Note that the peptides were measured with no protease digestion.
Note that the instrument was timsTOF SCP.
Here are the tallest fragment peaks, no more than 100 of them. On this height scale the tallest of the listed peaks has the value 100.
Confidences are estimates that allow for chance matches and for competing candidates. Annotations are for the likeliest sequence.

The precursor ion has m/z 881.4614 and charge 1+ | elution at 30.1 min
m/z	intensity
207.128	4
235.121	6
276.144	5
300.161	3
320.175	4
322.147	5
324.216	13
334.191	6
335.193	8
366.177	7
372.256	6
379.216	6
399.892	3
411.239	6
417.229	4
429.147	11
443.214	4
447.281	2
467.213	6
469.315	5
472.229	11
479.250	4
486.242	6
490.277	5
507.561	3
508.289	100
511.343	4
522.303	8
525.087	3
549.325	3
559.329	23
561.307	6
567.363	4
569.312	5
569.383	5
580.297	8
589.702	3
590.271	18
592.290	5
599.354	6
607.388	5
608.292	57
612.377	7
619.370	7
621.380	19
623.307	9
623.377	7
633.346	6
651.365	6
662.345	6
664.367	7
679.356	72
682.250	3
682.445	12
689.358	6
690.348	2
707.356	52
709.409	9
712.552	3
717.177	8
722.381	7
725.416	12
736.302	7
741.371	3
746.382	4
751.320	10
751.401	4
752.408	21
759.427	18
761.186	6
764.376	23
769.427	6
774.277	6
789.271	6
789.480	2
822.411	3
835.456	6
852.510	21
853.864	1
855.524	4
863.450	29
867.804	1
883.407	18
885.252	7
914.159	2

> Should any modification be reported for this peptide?
No, none.

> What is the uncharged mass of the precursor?
880.454 Da, from (m/z − 1.00728) × 1.

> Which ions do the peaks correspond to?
[(411.24, "y4"), (508.29, "y5 +P"), (621.38, "y6 +L"), (752.41, "y7 +M"), (608.29, "b5"), (707.36, "b6 +V"), (764.38, "b7 +G"), (590.27, "b5-H2O"), (689.36, "b6-H2O"), (746.38, "b7-H2O"), (580.30, "a5"), (679.36, "a6"), (863.45, "precursor-H2O"), (334.19, "internal PHV"), (479.25, "internal MLPH")]

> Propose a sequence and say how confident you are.
EMLPHVGV
Probability: 99%

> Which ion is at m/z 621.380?
That peak, m/z 621.380, is y6: the last 6 residues (LPHVGV), charge 1+.